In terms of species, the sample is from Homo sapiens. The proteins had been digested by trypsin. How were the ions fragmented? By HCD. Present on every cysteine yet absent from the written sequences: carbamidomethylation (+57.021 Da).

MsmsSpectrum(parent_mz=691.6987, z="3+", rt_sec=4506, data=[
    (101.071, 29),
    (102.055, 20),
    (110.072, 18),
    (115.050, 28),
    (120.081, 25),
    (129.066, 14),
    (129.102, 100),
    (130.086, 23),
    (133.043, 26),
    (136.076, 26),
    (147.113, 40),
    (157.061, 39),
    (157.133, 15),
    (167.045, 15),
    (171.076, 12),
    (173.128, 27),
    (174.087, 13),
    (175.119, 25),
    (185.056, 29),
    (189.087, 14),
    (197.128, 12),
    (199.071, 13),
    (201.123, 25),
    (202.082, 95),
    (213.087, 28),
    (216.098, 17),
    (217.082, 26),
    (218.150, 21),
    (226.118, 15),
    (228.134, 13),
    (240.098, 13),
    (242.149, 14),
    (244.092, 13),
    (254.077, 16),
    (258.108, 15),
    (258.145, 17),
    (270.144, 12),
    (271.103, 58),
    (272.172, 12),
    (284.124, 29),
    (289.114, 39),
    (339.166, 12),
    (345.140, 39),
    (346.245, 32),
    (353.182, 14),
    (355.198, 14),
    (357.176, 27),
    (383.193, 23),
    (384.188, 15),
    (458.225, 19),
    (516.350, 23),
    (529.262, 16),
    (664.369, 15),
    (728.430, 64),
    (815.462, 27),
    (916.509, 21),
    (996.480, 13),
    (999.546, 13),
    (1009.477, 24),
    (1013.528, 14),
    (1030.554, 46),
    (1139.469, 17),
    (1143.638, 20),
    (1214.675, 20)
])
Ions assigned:
147.113  y1
218.150  y2
346.245  y3
516.350  y5
728.430  y7
815.462  y8
916.509  y9
1030.554  y10
1143.638  y11
1214.675  y12
202.082  b2
289.114  b3
129.102  y1-18
130.086  y1-17
201.123  y2-17
1013.528  y10-17
185.056  b2-17
271.103  b3-18
384.188  b4-18
174.087  a2
284.124  int. PDA
345.140  int. SEQ
383.193  int. PDAV
458.225  int. LSEQ
101.071  imm. Q
102.055  imm. E
First choice: SNSLSEQLAINTSPDAVKAK [secure]
Elemental formula: C87H149N25O33; Calculated mass: 2072.0750 Da; Precursor error: -0.3 ppm; Bonds covered: 12 of 19; Protein: FK506-binding protein 15 (FKBP15, Q5T1M5); Species: Homo sapiens; Neutral mass: 2072.074 Da; Order not fixed by the main ion series: S1-N2, L4-L8, P14-D15, A16-V17